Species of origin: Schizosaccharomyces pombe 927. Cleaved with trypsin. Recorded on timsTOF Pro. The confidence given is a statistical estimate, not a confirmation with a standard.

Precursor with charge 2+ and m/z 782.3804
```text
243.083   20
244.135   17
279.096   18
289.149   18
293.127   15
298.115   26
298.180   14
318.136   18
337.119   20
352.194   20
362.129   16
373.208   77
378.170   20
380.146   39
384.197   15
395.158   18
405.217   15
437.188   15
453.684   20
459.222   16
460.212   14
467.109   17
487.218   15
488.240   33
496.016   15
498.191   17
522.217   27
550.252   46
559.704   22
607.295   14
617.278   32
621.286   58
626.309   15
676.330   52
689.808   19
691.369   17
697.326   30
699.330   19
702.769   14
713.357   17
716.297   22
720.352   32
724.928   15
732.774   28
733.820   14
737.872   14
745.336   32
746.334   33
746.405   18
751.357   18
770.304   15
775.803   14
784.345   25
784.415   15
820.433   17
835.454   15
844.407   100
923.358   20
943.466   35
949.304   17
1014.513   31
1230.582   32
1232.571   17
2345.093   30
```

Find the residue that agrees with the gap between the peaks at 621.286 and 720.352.
The gap amounts to 99.066; the matching residue is valine (V) at residue mass 99.068.

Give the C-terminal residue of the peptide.
K, lysine.

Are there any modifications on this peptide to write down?
None.

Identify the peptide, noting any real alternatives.
- AVYDTAVVQEDPEK (confident)

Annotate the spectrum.
y3 (373.208) | YDT internal (380.146) | y4 (488.240) | b5 (550.252) | y5 (617.278) | b6 (621.286) | y12^2 (697.326) | b7 (720.352) | y6 (745.336) | y7 (844.407) | y8 (943.466) | y9 (1014.513) | y11 (1230.582)

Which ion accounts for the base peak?
The peak at m/z 844.407 is the ion y7, which here means the last 7 residues (VQEDPEK), charge 1+.

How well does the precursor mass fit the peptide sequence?
The theoretical value, m/z 782.3805, yields a relative error of -0.1 ppm.

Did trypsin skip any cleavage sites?
None present.

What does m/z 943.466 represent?
Identity of m/z 943.466: y8 - the last 8 residues (VVQEDPEK), charge 1+.